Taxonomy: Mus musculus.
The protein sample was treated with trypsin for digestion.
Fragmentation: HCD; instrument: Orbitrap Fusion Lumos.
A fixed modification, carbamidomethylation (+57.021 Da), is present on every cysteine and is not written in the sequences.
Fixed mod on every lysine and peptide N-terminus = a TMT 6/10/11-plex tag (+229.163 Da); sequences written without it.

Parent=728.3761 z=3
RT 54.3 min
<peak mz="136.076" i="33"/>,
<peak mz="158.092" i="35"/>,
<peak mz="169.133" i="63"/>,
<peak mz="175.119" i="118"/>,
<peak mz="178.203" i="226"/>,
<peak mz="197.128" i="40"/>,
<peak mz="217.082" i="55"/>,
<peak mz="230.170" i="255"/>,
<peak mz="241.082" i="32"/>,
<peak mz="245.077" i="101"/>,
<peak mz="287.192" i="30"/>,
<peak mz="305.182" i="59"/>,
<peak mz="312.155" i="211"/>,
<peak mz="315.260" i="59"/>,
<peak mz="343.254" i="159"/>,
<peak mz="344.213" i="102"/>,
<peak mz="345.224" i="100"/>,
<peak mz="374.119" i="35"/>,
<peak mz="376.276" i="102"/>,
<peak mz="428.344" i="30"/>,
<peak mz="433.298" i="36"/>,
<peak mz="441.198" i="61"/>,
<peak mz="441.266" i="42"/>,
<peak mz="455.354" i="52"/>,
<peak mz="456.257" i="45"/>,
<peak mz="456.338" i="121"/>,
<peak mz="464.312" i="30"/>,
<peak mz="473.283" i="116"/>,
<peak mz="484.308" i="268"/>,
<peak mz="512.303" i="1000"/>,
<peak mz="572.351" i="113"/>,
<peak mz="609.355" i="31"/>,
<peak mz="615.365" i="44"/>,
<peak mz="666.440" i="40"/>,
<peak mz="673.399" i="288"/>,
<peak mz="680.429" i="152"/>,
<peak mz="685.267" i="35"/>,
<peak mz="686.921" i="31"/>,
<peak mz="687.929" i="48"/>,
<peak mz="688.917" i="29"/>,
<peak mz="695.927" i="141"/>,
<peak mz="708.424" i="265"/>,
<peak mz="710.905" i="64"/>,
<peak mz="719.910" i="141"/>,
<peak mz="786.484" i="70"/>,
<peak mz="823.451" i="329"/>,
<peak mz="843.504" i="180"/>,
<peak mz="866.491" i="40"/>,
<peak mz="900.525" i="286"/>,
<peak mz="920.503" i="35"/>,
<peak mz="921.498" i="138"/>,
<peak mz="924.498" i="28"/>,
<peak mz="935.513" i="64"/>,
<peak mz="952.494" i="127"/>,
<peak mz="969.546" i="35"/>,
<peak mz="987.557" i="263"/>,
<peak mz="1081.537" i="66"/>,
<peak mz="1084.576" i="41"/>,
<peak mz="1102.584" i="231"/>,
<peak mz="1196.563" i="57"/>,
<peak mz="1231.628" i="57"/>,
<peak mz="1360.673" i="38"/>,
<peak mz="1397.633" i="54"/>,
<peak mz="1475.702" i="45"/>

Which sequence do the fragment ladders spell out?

For precursor m/z 728.3761 and charge 3+: neutral mass 2182.106 Da.

From the C-terminus, the y series, with water plus one proton (19.018) as its origin:
y1 175.119: +156.101 = R
y3 345.224: +170.105 = a gap consistent with A + V, or G + L/I
y4 473.283: +128.059 = Q
y5 572.351: +99.068 = V
y6 673.399: +101.048 = T
y7 786.484: +113.085 = L/I
y8 843.504: +57.020 = G
y9 900.525: +57.021 = G
y10 987.557: +87.032 = S
y11 1102.584: +115.027 = D
y12 1231.628: +129.044 = E
y13 1360.673: +129.045 = E
y14 1475.702: +115.029 = D
The gap from the last y ion to the whole peptide (MH+) is 707.41, which corresponds to a gap of unknown composition

b ions in order from the N-terminus, measured from a proton (1.007):
b1 287.192: +286.185 = G with the terminal +229.16
b2 344.213: +57.021 = G
b3 441.266: +97.053 = P
b4 512.303: +71.037 = A
b5 609.355: +97.052 = P
b6 708.424: +99.069 = V
b7 823.451: +115.027 = D
b8 952.494: +129.043 = E
b9 1081.537: +129.043 = E
b10 1196.563: +115.026 = D
b 1397.633: +201.070 = a gap consistent with N + S

Reading, N- to C-terminus: GGPAPVDEEDSGGLTVQ(170.105 Da)R (unresolved stretches are given as masses). L = Leu or Ile.

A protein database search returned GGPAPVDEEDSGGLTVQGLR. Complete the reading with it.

170.105 Da is GL, whose residues add up to 170.106.
Whole peptide: calculated 2182.107 Da, measured 2182.106.

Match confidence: 99%
Fragment annotation: 512.30 is b4; 823.45 is b7; 673.40 is y6; 900.53 is y9; 484.31 is a4; 708.42 is b6; 987.56 is y10; 230.17 is cleaved tag; 1102.58 is y11; 312.16 is internal PVD; 843.50 is y8; 680.43 is a6; 952.49 is b8; 175.12 is y1; 473.28 is y4; 572.35 is y5; 344.21 is b2; 245.08 is internal DE; 345.22 is y3; 786.48 is y7; 1081.54 is b9; 169.13 is internal PV-CO; 441.20 is internal PVDE; 1231.63 is y12; 1196.56 is b10; 217.08 is internal DE-CO; 1397.63 is b13; 1475.70 is y14; 456.26 is y4-NH3; 441.27 is b3; 1084.58 is y11-H2O; 197.13 is internal PV; 1360.67 is y13; 685.27 is internal PVDEED; 969.55 is y10-H2O; 158.09 is y1-NH3; 374.12 is internal DEE; 609.36 is b5; 287.19 is b1; 924.50 is a8